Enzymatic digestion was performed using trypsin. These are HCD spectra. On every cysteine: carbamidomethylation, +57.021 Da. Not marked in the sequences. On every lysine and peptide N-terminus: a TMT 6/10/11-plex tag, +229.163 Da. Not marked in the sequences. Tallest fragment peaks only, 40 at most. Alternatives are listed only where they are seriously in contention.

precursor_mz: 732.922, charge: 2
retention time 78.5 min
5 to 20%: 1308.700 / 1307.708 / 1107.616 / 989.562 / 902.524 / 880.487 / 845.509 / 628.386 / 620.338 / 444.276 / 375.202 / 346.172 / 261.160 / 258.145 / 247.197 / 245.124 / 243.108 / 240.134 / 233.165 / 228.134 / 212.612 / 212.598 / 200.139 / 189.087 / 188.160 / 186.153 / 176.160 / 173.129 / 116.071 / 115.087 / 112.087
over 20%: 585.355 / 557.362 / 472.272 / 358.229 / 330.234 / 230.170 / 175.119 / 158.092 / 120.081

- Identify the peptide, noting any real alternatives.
  QNLFLGSLTSR
Estimated probability: 99%

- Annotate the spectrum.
  112.09 immonium R-NH3 | 120.08 immonium F | 158.09 y1-NH3 | 175.12 y1 | 189.09 internal TS | 200.14 internal NL-CO | 228.13 internal NL | 230.17 intact tag | 233.17 internal LF-CO | 240.13 internal LGS-H2O | 245.12 y2-NH3 | 258.15 internal LGS | 261.16 internal LF | 330.23 a1 | 346.17 y3-NH3 | 358.23 b1 | 375.20 internal NLF | 444.28 a2 | 472.27 b2 | 557.36 a3 | 585.36 b3 | 620.34 y6 | 845.51 b5 | 880.49 y8 | 902.52 b6 | 989.56 b7 | 1107.62 y10

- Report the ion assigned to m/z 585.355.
  At m/z 585.355: b3, corresponding to the first 3 residues (QNL), charge 1+.

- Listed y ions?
  y1, y6, y8 and y10.

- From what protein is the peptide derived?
  Mitochondrial import inner membrane translocase subunit TIM50 (TIMM50, Q3ZCQ8), residues 335 to 345.